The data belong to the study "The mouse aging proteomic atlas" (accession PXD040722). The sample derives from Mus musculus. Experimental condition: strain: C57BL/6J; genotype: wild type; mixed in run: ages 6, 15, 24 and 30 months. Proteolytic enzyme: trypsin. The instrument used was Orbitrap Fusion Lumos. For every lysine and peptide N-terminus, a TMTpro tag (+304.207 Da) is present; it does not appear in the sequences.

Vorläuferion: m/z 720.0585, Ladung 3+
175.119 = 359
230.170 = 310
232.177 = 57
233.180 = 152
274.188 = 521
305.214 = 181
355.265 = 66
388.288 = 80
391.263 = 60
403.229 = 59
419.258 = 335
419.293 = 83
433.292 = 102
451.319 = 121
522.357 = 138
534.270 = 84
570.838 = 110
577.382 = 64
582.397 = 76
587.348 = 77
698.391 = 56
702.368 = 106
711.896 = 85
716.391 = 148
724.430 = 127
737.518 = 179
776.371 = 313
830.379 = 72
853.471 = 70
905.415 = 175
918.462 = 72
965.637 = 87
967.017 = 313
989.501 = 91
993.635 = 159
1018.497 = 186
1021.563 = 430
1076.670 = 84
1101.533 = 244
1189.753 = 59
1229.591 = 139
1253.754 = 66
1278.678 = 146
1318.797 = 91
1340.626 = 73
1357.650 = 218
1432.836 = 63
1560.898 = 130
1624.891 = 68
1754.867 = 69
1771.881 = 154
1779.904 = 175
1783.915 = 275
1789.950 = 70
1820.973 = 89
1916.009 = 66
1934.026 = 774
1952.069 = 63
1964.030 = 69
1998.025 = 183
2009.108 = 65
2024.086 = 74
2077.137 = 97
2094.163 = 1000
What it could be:
* KQQM[Oxidation]LENQMEVR (confidence 99%)
Molecular formula: C78[13C]14H158N22[15N]4O28S2
Monoisotopic mass: 2157.1531 Da
Mass error: +0.2 ppm
Matched intensity: 37%
Bond coverage: 10 of 11
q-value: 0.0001
Protein match: Spectrin beta chain, non-erythrocytic 1 (Sptbn1, Q62261)
Ion assignments: 175.12 y1 +R, 274.19 y2 +V, 403.23 y3 +E, 534.27 y4 +M, 776.37 y6 +NQ, 905.42 y7 +E, 1018.50 y8 +L, 737.52 b1 +K, 433.29 b2++ +Q, 993.64 b3 +Q, 570.84 b4++ +M[Oxidation], 1253.75 b5 +L, 1624.89 b8 +ENQ, 1101.53 y9-CH4SO, 1229.59 y10-CH4SO, 1357.65 y11-CH4SO, 1076.67 b4-CH4SO, 1189.75 b5-CH4SO, 1318.80 b6-CH4SO, 1432.84 b7-CH4SO, 1560.90 b8-CH4SO, 1820.97 b10-CH4SO, 965.64 a3, 305.21 intact tag